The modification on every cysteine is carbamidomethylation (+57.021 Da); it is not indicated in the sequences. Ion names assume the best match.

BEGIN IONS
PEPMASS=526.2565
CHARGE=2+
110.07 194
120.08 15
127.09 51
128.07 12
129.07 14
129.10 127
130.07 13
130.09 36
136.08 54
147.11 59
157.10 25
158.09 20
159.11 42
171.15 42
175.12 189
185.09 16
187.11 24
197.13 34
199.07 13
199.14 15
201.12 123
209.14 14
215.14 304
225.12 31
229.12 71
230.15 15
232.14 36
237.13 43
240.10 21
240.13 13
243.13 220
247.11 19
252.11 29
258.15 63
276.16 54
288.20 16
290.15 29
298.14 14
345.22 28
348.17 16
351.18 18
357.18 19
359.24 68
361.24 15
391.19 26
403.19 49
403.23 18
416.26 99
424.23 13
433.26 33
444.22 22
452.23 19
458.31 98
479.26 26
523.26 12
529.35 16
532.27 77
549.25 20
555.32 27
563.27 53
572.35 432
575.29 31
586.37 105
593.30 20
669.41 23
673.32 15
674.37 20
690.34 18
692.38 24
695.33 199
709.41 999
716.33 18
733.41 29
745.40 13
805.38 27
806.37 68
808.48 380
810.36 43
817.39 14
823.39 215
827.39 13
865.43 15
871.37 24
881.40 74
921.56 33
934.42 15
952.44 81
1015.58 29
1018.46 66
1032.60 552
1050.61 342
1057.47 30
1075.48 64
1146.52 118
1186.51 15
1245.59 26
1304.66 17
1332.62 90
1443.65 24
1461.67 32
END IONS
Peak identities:
y1 +R: 175.12
y2 +D: 290.15
y3 +L: 403.23
y4 +E: 532.27
y5 +Y: 695.33
y5^2: 348.17
y6 +Q: 823.39
y7 +E: 952.44
b2 +VE: 229.12
b3 +Q: 357.18
y1-NH3: 158.09
y6-H2O: 805.38
y6-NH3: 806.37
y7-H2O: 934.42
a2: 201.12
immonium Y: 136.08
Matches:
* VEQYELDR 99%
Modified residues: none
Calculated mass: 1050.4982 Da
Error: +0.2 ppm

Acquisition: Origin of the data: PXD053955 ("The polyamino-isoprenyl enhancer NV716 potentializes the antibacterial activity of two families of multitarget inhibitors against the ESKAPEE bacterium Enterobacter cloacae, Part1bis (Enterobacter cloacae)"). The sample derives from Enterobacter cloacae. Sample details: strain: ATCC 23355; material: cell lysate; extract: streptavidin enrichment of click-labelled proteins. The peptides result from digestion with trypsin. Spectrometer: Q Exactive Plus. Fragments with a clear isotope pattern were recalculated as singly charged ions.